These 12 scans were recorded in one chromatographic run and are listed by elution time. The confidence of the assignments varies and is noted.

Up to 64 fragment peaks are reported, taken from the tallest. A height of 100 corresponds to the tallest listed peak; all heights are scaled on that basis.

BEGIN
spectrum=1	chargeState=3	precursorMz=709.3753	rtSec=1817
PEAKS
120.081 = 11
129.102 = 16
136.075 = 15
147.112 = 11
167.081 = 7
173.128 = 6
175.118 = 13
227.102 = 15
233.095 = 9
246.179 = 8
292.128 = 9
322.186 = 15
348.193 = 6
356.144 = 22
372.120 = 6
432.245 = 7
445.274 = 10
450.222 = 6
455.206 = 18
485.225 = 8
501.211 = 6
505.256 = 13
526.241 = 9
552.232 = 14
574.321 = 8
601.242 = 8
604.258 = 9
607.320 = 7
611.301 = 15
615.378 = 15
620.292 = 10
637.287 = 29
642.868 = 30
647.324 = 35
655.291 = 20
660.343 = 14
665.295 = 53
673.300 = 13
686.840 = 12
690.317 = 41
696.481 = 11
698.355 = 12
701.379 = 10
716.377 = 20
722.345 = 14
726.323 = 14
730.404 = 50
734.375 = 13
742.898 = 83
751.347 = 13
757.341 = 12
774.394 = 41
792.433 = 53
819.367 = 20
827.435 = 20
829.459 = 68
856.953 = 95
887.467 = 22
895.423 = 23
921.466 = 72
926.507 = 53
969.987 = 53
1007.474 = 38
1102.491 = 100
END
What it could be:
* VSPEEVAEAQQKVDGLGAAVK via the M+1 peak | 0.99
Mods: none | Matched intensity: 38% | Bonds covered: 11 of 20 | Residues the ladder does not order: V1-P3, A7-E8, A9-K12, G15-L16, G17-A19
Ions assigned: 129.102 [y_1-H2O]; 147.112 [y_1]; 246.179 [y_2]; 356.144 [int. PEE]; 445.274 [y_5]; 615.378 [y_7]; 642.868 [y_13 2+]; 655.291 [int. PEEVAE]; 698.355 [b_13 2+]; 730.404 [y_8]; 742.898 [y_15 2+]; 792.433 [y_16 2+]; 829.459 [y_9]; 856.953 [y_17 2+]; 921.466 [y_18 2+]

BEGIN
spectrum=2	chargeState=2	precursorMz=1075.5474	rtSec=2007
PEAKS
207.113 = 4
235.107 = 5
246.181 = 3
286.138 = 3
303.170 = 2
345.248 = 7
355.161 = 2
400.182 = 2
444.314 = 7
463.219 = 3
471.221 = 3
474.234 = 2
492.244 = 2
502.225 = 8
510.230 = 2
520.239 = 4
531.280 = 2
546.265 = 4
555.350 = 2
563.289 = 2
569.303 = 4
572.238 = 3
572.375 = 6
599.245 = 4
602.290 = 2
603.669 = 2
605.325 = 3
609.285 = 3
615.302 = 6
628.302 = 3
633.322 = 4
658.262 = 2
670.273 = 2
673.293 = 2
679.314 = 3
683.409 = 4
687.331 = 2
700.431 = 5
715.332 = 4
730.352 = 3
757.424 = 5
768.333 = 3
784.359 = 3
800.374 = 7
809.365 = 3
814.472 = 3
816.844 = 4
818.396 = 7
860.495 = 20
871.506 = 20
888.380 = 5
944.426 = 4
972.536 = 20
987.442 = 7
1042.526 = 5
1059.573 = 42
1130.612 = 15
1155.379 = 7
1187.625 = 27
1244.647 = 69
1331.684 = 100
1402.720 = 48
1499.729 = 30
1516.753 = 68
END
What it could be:
* SFLDGLNASGGASTGNQQVVVK via the M+1 peak | 0.99
Mods: none | Matched intensity: 82% | Bonds covered: 18 of 21 | Residues the ladder does not order: S1-F2, L3-D4, V21-K22
Ions assigned: 207.113 [a_2]; 235.107 [b_2]; 246.181 [y_2]; 286.138 [int. LDG]; 345.248 [y_3]; 400.182 [int. DGLN]; 444.314 [y_4]; 463.219 [b_4]; 492.244 [a_5]; 502.225 [b_5-H2O]; 520.239 [b_5]; 555.350 [y_5-NH3]; 572.375 [y_5]; 605.325 [a_6]; 615.302 [b_6-H2O]; 633.322 [b_6]; 683.409 [y_6-NH3]; 700.431 [y_6]; 800.374 [b_8-H2O]; 814.472 [y_7]; 818.396 [b_8]; 871.506 [y_8]; 944.426 [b_10-H2O]; 972.536 [y_9]; 1059.573 [y_10]; 1130.612 [y_11]; 1187.625 [y_12]; 1244.647 [y_13]; 1331.684 [y_14]; 1402.720 [y_15]; 1499.729 [y_16-NH3]; 1516.753 [y_16]

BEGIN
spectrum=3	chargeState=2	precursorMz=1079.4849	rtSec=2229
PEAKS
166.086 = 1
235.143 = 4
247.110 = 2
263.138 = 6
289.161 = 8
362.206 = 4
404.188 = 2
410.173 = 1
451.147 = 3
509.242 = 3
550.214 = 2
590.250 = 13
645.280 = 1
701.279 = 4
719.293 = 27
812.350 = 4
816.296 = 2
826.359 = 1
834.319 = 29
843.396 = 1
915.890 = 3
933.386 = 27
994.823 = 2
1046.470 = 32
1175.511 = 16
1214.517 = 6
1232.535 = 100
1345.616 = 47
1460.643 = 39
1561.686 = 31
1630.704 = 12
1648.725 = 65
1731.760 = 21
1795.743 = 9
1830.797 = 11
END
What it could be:
* YVVM(ox)STDLGELVDEGEDNR via the M+1 peak | 0.99
Mods: oxidation on M4 | Matched intensity: 95% | Bonds covered: 15 of 18 | Residues the ladder does not order: Y1-V2, G15-E16, N18-R19
Ions assigned: 235.143 [a_2]; 247.110 [int. VM(ox)]; 263.138 [b_2]; 289.161 [y_2]; 362.206 [b_3]; 404.188 [y_3]; 451.147 [int. M(ox)STD]; 509.242 [b_4]; 590.250 [y_5]; 701.279 [y_6-H2O]; 719.293 [y_6]; 812.350 [b_7]; 834.319 [y_7]; 933.386 [y_8]; 1046.470 [y_9]; 1175.511 [y_10]; 1214.517 [y_11-H2O]; 1232.535 [y_11]; 1345.616 [y_12]; 1460.643 [y_13]; 1561.686 [y_14]; 1630.704 [y_15-H2O]; 1648.725 [y_15]; 1731.760 [y_16-CH4SO]; 1795.743 [y_16]

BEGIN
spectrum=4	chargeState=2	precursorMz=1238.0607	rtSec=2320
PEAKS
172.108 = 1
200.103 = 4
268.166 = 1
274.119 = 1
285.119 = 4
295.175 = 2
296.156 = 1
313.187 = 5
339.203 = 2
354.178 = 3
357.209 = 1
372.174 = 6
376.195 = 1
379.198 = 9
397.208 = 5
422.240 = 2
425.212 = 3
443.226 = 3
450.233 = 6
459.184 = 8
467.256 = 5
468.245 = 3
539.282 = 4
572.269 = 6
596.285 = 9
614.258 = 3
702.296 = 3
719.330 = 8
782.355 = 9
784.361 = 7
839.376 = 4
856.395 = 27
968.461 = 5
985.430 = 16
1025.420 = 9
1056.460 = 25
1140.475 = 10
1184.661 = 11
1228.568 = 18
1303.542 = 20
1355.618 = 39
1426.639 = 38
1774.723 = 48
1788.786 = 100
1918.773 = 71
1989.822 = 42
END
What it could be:
* QAITAAGSGC(cam)MAGLEAEHFISSHE via the M+1 peak | 0.99
Mods: carbamidomethylation on C10 | Matched intensity: 63% | Bonds covered: 14 of 23 | Residues the ladder does not order: Q1-A2, T4-A5, G7-S8, G9-M11, G13-E15, H23-E24
Ions assigned: 172.108 [a_2]; 200.103 [b_2]; 285.119 [y_2]; 295.175 [b_3-H2O]; 296.156 [b_3-NH3]; 313.187 [b_3]; 357.209 [int. AITA]; 397.208 [b_4-NH3]; 425.212 [int. ISSH]; 459.184 [y_4]; 467.256 [b_5-H2O]; 468.245 [b_5-NH3]; 539.282 [b_6-NH3]; 572.269 [y_5]; 719.330 [y_6]; 856.395 [y_7]; 985.430 [y_8]; 1056.460 [y_9]; 1228.568 [p-H2O 2+]; 1355.618 [y_12]; 1426.639 [y_13]; 1774.723 [y_16]; 1918.773 [y_18]; 1989.822 [y_19]

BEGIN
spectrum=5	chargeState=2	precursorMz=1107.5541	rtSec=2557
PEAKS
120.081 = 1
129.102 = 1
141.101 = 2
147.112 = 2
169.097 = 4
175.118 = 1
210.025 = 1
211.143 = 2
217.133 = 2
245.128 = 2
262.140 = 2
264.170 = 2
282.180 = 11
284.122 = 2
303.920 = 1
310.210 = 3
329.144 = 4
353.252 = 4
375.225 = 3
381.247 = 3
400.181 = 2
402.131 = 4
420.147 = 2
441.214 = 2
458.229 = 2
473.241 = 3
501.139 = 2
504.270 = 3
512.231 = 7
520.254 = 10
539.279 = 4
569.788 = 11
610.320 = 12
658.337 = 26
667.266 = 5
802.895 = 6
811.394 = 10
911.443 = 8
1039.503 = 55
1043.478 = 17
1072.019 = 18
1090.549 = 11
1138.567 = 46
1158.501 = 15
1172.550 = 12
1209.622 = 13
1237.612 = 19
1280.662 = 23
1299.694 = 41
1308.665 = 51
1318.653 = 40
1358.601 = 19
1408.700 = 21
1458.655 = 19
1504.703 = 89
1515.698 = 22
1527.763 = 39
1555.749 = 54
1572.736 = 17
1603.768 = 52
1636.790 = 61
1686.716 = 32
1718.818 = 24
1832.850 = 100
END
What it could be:
* APLVNDVADVEREFPGELDK via the M+1 peak | 0.99
Mods: none | Matched intensity: 46% | Bonds covered: 14 of 19 | Residues the ladder does not order: A1-P2, A8-D9, V10-E11, R12-E13, P15-G16
Ions assigned: 120.081 [F immonium]; 129.102 [y_1-H2O]; 141.101 [a_2]; 147.112 [y_1]; 169.097 [b_2]; 211.143 [int. PL]; 217.133 [int. FP-CO]; 245.128 [int. FP]; 262.140 [y_2]; 264.170 [b_3-H2O]; 282.180 [b_3]; 284.122 [int. PGE]; 310.210 [int. PLV]; 329.144 [int. VND]; 353.252 [a_4]; 375.225 [y_3]; 381.247 [b_4]; 400.181 [int. NDVA]; 504.270 [y_4]; 512.231 [int. PGELD]; 539.279 [int. PLVND]; 610.320 [b_6]; 658.337 [y_6]; 911.443 [b_17-NH3 2+]; 1090.549 [y_9]; 1318.653 [y_11]; 1408.700 [b_13]; 1504.703 [y_13]; 1555.749 [b_14]; 1603.768 [y_14]; 1718.818 [y_15]; 1832.850 [y_16]

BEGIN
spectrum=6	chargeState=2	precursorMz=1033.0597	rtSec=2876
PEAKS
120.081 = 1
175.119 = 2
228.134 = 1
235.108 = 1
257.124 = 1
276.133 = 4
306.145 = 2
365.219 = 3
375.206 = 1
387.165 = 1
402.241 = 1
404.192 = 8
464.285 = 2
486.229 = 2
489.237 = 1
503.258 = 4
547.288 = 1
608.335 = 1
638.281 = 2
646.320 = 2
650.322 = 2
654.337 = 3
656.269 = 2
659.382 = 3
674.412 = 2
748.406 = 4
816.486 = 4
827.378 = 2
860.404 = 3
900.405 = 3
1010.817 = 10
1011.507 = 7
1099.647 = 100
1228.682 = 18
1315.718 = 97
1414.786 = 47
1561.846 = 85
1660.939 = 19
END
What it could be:
* FQQVFVSEPSVAATVSVLR via the M+1 peak | 0.99
Mods: none | Matched intensity: 88% | Bonds covered: 10 of 18 | Residues the ladder does not order: F1-Q2, P9-V11, T14-L18
Ions assigned: 120.081 [F immonium]; 175.119 [y_1]; 228.134 [int. QV]; 257.124 [int. QQ]; 276.133 [b_2]; 387.165 [b_3-NH3]; 404.192 [b_3]; 486.229 [b_4-NH3]; 503.258 [b_4]; 650.322 [b_5]; 674.412 [y_6]; 816.486 [y_8]; 1099.647 [y_11]; 1228.682 [y_12]; 1315.718 [y_13]; 1414.786 [y_14]; 1561.846 [y_15]; 1660.939 [y_16]

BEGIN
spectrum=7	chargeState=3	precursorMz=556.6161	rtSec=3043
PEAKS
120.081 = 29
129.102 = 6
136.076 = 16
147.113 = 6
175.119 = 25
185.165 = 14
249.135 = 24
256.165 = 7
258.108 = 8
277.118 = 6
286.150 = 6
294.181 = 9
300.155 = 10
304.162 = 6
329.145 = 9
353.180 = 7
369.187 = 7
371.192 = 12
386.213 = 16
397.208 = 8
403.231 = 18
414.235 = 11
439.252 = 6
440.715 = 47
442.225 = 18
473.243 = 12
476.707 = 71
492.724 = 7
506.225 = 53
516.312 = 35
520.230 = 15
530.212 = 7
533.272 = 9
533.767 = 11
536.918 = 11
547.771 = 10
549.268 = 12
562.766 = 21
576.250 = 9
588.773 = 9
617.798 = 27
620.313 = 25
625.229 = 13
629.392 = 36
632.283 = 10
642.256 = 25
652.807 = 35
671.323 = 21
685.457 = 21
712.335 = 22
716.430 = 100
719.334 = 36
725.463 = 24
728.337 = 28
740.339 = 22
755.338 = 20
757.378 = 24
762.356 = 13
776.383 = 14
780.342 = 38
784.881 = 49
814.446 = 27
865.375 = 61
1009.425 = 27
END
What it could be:
* VLNFEVPDSLLVER and a calcium ion in place of two protons (+37.947 Da), position not fixed by the fragments | 0.90
Ions assigned: 120.081 [F immonium]; 175.119 [y_1]; 185.165 [a_2]; 286.150 [y_2-H2O]; 304.162 [y_2]; 403.231 [y_3]; 516.312 [y_4]; 533.272 [y_9 2+]; 588.773 [y_10-H2O 2+]; 629.392 [y_5]; 671.323 [y_11 2+]; 716.430 [y_6]; 719.334 [y_12-H2O 2+]; 728.337 [y_12 2+]; 776.383 [y_13-NH3 2+]; 784.881 [y_13 2+]

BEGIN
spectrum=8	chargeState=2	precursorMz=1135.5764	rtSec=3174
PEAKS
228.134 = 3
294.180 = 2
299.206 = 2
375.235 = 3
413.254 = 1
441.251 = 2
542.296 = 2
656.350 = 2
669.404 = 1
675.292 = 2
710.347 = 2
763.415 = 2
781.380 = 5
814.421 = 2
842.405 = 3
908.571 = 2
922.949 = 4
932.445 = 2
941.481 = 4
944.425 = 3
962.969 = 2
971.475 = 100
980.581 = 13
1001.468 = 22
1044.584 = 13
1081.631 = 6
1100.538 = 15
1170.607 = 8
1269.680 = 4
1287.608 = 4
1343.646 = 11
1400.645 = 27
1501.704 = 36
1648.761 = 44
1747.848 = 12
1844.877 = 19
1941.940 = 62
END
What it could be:
* VAGVPPVFTGGWVGYAGYDTVR via the M+2 peak | 0.99
Mods: none | Matched intensity: 84% | Bonds covered: 13 of 21 | Residues the ladder does not order: V1-G3, G11-W12, G14-Y15, G17-D19, T20-R22
Ions assigned: 228.134 [b_3]; 294.180 [int. VPP]; 375.235 [y_3]; 441.251 [int. PPVF]; 542.296 [int. PPVFT]; 710.347 [y_6]; 781.380 [y_7]; 922.949 [y_17 2+]; 962.969 [y_18-NH3 2+]; 971.475 [y_18 2+]; 1001.468 [y_9]; 1100.538 [y_10]; 1343.646 [y_12]; 1400.645 [y_13]; 1501.704 [y_14]; 1648.761 [y_15]; 1747.848 [y_16]; 1844.877 [y_17]; 1941.940 [y_18]

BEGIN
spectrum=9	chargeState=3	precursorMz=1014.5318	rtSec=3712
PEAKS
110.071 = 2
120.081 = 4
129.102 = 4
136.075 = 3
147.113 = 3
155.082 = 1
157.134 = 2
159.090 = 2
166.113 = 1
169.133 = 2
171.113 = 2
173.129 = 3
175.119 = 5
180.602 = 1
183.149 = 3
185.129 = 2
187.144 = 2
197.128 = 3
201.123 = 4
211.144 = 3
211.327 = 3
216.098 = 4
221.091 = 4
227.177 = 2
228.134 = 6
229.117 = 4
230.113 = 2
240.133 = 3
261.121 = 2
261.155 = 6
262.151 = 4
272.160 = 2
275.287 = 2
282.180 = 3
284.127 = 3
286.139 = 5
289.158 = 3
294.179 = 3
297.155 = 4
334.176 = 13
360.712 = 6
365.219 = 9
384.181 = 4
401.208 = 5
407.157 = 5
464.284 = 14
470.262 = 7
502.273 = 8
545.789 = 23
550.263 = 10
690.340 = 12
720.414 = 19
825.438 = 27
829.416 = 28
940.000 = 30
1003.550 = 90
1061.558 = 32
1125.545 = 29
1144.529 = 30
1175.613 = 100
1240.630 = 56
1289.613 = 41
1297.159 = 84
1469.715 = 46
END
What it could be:
* YGLLNETQDKLDYVLALSPADFLERR via the M+2 peak | 0.90
Mods: none | Matched intensity: 52% | Bonds covered: 10 of 25 | Residues the ladder does not order: Y1-G2, N5-E6, T7-D12, Y13-L17, P19-D21, F22-E24
Ions assigned: 120.081 [F immonium]; 136.075 [Y immonium]; 157.134 [int. LA-CO]; 166.113 [y_2 2+]; 171.113 [int. GL]; 173.129 [int. LS-CO]; 175.119 [y_1]; 185.129 [int. LA]; 201.123 [int. LS]; 221.091 [b_2]; 227.177 [int. LL]; 228.134 [int. LN]; 229.117 [int. LD]; 230.113 [int. TQ]; 272.160 [int. ALS]; 334.176 [b_3]; 360.712 [y_5 2+]; 470.262 [int. LLNE]; 502.273 [y_8 2+]; 545.789 [y_9 2+]; 690.340 [b_6]; 720.414 [y_5]; 825.438 [y_14 2+]; 1003.550 [y_8]; 1175.613 [y_20 2+]; 1297.159 [y_22 2+]

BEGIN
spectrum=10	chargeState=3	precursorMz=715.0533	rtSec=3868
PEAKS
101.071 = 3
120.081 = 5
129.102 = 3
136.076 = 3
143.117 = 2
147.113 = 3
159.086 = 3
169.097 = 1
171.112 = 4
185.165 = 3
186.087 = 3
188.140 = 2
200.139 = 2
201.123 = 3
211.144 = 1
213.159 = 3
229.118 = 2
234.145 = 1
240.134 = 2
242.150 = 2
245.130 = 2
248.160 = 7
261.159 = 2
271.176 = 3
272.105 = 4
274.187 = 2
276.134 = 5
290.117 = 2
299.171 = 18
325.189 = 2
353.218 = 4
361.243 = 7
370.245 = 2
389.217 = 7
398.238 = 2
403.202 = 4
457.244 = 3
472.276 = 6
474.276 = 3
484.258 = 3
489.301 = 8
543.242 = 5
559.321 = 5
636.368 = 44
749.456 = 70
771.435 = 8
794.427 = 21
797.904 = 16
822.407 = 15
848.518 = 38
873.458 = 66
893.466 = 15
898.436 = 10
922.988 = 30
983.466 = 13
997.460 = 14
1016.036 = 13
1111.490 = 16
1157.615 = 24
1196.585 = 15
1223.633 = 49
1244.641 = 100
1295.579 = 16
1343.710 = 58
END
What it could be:
* LGQVGTMLVSSEAVIFQLTK with a sodium ion in place of a proton (+21.982 Da); the site is not settled | 0.90
Ions assigned: 101.071 [Q immonium]; 120.081 [F immonium]; 129.102 [y_1-H2O]; 143.117 [a_2]; 147.113 [y_1]; 171.112 [b_2]; 185.165 [int. LV-CO]; 186.087 [int. GQ]; 213.159 [int. LV]; 242.150 [int. QL]; 245.130 [int. ML]; 248.160 [y_2]; 261.159 [int. IF]; 271.176 [a_3]; 272.105 [int. GTM-H2O]; 276.134 [int. FQ]; 290.117 [int. GTM]; 299.171 [b_3]; 361.243 [y_3]; 370.245 [a_4]; 389.217 [int. IFQ]; 398.238 [b_4]; 403.202 [int. GTML]; 472.276 [y_4-NH3]; 489.301 [y_4]; 636.368 [y_5]; 749.456 [y_6]; 794.427 [y_14 2+]; 848.518 [y_7]; 873.458 [y_16 2+]; 922.988 [y_17 2+]; 1157.615 [y_10]; 1244.641 [y_11]; 1343.710 [y_12]

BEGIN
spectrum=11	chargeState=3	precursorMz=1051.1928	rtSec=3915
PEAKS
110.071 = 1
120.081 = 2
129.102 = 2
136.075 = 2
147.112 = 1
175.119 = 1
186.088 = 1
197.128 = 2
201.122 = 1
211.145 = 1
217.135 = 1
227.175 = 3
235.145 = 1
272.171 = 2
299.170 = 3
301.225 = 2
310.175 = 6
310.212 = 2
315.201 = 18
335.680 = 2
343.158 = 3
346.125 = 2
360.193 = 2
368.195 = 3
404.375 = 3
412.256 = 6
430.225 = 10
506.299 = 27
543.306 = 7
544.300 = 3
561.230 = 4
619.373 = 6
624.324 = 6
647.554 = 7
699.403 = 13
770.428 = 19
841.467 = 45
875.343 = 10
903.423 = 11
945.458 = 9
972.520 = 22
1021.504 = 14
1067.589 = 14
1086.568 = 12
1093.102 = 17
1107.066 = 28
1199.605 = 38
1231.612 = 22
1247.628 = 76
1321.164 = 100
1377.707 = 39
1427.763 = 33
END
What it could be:
* LLGQPFSVGYNAMTDEVQDLMAAGVIDPAK via the M+1 peak | 0.90
Mods: none | Matched intensity: 43% | Bonds covered: 12 of 29 | Residues the ladder does not order: G3-Q4, P5-A12, M13-E16, V17-L20, G24-V25, P28-A29
Ions assigned: 120.081 [F immonium]; 129.102 [y_1-H2O]; 136.075 [Y immonium]; 147.112 [y_1]; 186.088 [int. GQ]; 201.122 [y_2-NH3]; 227.175 [b_2]; 299.170 [int. LGQ]; 315.201 [y_3]; 343.158 [int. VQD]; 346.125 [int. TDE]; 412.256 [b_4]; 430.225 [y_4]; 543.306 [y_5]; 699.403 [y_7]; 770.428 [y_8]; 841.467 [y_9]; 972.520 [y_10]; 1067.589 [y_11-H2O]; 1247.628 [b_12]; 1427.763 [y_14]

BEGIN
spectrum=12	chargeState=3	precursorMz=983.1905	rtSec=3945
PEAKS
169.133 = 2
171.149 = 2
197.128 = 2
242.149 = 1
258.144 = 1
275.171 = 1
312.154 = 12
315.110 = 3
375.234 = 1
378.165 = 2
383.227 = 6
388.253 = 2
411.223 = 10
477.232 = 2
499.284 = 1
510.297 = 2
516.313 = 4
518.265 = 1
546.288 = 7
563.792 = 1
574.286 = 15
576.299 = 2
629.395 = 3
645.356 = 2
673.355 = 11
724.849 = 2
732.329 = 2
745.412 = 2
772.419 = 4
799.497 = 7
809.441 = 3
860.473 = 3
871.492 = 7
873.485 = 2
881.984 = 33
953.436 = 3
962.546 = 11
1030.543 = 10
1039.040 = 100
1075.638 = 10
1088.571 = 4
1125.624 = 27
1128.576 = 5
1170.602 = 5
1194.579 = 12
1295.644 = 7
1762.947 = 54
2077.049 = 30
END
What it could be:
* VVPVDVYVPGC(cam)PPTAEGLLYGLLQLQK and a sodium ion in place of a proton (+21.982 Da), position not fixed by the fragments | 0.40
Ions assigned: 169.133 [int. VP-CO]; 171.149 [a_2]; 197.128 [int. VP]; 242.149 [int. LQ]; 258.144 [y_2-NH3]; 275.171 [y_2]; 312.154 [int. PVD]; 315.110 [int. PGC(cam)]; 378.165 [int. DVY]; 388.253 [y_3]; 411.223 [int. VPVD]; 477.232 [int. VDVY]; 499.284 [y_4-NH3]; 510.297 [b_5]; 516.313 [y_4]; 574.286 [int. PVDVY]; 629.395 [y_5]; 673.355 [int. PVDVYV]; 772.419 [b_7]; 799.497 [y_7]; 871.492 [b_8]; 873.485 [y_16-NH3 2+]; 881.984 [y_16 2+]; 962.546 [y_8]; 1030.543 [y_19-NH3 2+]; 1039.040 [y_19 2+]; 1075.638 [y_9]; 1088.571 [y_20 2+]; 1762.947 [y_16]; 2077.049 [y_19]

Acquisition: Origin (species): Polytomella sp. SAG 198.80. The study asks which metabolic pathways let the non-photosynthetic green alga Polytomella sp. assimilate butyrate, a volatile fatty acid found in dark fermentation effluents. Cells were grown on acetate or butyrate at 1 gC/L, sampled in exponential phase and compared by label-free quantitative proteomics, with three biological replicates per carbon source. Enzymatic digestion was performed using trypsin. Analysis was carried out on Q Exactive HF.